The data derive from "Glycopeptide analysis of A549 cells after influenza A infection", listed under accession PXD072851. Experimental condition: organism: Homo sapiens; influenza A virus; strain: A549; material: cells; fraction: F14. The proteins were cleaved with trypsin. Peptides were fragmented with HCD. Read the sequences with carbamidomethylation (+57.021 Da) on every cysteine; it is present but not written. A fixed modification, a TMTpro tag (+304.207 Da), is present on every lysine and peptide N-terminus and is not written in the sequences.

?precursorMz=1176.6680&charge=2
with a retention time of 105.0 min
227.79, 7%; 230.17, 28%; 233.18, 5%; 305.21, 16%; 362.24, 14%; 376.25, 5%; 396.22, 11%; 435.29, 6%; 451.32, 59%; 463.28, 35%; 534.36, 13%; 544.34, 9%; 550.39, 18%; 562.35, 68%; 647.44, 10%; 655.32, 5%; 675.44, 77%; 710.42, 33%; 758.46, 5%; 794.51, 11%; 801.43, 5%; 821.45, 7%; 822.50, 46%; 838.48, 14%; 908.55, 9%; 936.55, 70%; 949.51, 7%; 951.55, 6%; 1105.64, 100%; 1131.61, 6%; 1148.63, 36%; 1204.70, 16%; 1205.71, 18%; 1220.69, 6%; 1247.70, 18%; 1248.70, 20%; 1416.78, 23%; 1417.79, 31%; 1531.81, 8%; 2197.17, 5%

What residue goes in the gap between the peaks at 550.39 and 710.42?
Gap: 160.03 | Match: cysteine (C) with carbamidomethylation | Residue mass: 160.03

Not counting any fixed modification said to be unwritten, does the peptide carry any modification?
No, there is none to report.

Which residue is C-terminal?
Residue: lysine (K).

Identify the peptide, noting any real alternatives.
GTVLFNPDVPGLQCVK
Probability correct: 0.99

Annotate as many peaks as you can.
1105.64 y7 | 675.44 b4 | 936.55 b6 | 562.35 b3 | 451.32 y1 | 822.50 b5 | 1148.63 b8 | 463.28 b2 | 710.42 y3 | 1417.79 y10 13C | 1416.78 y10 | 1248.70 b9 13C | 550.39 y2 | 1247.70 b9 | 1205.71 y8 13C | 1204.70 y8 | 305.21 whole tag | 362.24 b1 | 838.48 y4 | 534.36 a3 | 396.22 internal-PGLQ | 794.51 a5 | 647.44 a4 | 908.55 a6 | 544.34 b3-H2O | 821.45 y4-NH3 | 435.29 a2 | 951.55 y5 | 1131.61 b8-NH3 | 655.32 internal-PGLQCV

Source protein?
Nuclear receptor subfamily 0 group B member 1 (NR0B1, P51843, Homo sapiens), residues 383 to 398.

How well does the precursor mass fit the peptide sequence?
Against the calculated m/z of 1176.6657, the error is +2.0 ppm.

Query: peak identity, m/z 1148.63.
The signal at m/z 1148.63 corresponds to b8, namely the first 8 residues (GTVLFNPD), charge 1+.